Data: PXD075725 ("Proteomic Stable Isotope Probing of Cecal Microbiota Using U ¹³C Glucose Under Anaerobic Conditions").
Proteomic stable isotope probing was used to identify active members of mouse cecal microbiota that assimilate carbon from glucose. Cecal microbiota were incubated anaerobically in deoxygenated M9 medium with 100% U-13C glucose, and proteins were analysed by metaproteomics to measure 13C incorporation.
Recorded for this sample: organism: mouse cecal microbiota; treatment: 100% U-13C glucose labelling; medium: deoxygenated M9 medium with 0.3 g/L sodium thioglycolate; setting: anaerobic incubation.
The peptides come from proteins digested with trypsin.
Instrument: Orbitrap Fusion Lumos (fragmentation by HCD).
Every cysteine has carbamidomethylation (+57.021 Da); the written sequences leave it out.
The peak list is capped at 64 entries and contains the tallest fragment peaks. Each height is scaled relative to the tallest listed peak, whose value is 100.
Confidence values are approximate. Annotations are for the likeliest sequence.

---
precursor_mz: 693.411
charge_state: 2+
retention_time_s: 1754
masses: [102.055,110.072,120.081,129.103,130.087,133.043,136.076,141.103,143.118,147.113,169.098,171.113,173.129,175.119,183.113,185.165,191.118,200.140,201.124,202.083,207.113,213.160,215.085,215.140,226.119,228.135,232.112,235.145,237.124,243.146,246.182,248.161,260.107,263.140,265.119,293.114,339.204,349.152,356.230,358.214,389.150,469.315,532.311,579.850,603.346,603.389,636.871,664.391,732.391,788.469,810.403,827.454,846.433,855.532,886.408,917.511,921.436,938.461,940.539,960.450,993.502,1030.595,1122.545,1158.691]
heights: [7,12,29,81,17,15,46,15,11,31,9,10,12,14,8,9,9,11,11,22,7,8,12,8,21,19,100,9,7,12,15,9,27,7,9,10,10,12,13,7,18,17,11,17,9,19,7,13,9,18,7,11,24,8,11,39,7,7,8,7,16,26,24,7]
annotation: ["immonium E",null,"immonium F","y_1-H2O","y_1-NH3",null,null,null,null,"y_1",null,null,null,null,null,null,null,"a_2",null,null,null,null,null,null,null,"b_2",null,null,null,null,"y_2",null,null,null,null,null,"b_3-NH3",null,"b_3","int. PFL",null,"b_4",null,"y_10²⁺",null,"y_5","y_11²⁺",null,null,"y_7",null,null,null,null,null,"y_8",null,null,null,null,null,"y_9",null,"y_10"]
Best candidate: INKIEGQPFLVK (firm)
Modified residues: none | Chemical formula: C65H108N16O17 | Calculated mass: 1384.8078 Da | Explained intensity: 38% | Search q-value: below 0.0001 | Neutral mass: 1384.807 Da